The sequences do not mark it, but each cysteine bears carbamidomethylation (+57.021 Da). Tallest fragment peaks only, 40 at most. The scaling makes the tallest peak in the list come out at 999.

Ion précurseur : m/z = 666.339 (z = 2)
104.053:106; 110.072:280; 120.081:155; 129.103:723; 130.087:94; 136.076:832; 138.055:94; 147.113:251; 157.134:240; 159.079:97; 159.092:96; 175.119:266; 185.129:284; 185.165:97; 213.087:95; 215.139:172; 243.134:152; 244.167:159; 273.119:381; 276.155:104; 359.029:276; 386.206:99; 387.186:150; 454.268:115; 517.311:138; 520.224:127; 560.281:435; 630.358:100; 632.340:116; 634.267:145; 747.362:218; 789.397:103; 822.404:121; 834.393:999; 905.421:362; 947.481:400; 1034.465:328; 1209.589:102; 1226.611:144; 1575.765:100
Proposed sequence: LAIEASLNDEEK (99%)
Mods: none
Theoretical neutral mass: 1330.6616 Da
Bond coverage: 9 of 11
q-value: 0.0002
Source protein: Cilia- and flagella-associated protein 36 (Tb10.70.1130, Q38B23)
Taxon: Trypanosoma brucei
Precursor neutral mass: 1330.663 Da
Marked peaks: 129.10 [y1-H2O], 130.09 [y1-NH3], 147.11 [y1], 157.13 [a2], 185.13 [b2], 276.16 [y2], 386.21 [int ASLN], 387.19 [y3-H2O], 520.22 [y4], 634.27 [y5], 747.36 [y6], 834.39 [y7], 905.42 [y8], 1034.47 [y9]

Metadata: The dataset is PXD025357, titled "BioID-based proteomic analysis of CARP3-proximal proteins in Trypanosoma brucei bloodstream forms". Sample: Trypanosoma brucei. Sample conditions: material: cells; time: bloodstream form. Digest: trypsin. The data come from Q Exactive. Multiply charged fragments may be listed at their singly charged m/z, since the data were charge-deconvoluted.